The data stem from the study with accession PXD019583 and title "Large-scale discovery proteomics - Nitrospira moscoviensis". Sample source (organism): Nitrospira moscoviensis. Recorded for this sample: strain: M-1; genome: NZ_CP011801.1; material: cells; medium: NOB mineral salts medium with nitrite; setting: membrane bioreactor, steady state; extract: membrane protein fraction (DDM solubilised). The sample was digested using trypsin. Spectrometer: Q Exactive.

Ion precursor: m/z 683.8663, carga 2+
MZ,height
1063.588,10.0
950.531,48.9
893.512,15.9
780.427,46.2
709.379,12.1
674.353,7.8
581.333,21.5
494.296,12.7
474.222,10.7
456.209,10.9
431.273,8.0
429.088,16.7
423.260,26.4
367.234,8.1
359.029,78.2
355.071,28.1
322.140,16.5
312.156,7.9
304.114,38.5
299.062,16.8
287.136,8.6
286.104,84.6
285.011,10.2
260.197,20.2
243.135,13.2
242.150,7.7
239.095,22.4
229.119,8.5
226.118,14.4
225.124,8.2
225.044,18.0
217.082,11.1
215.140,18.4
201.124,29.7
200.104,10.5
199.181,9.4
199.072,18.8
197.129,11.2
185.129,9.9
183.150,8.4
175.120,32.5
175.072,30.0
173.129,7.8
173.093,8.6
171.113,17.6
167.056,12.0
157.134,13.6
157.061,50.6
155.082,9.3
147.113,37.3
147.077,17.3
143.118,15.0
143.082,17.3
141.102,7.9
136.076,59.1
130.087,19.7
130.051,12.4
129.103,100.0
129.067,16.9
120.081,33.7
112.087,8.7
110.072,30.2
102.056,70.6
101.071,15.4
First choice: SSELGIAQSAYLK - 0.99
Modified residues: none; Formula: C60H99N15O21; Calculated monoisotopic mass: 1365.7140 Da; Precursor error: +3.0 ppm; Explained intensity: 55%; Protein: Putative Heavy metal efflux system, membrane fusion protein (NITMOv2_2615, A0A0K2GDK0); Organism: Nitrospira moscoviensis; Precursor neutral mass: 1365.718 Da; Peptide ends: one end was not made by the enzyme
Peaks accounted for:
- y1, 147.113
- y2, 260.197
- y3, 423.260
- y4, 494.296
- y5, 581.333
- y6, 709.379
- y7, 780.427
- y8, 893.512
- y9, 950.531
- b2, 175.072
- b3, 304.114
- b5, 474.222
- y1-H2O, 129.103
- y1-NH3, 130.087
- b2-H2O, 157.061
- b3-H2O, 286.104
- b5-H2O, 456.209
- a2, 147.077
- int. GIA, 242.150
- int. AQS, 287.136
- int. SAY, 322.140
- imm(Q), 101.071
- imm(E), 102.056
- imm(Y), 136.076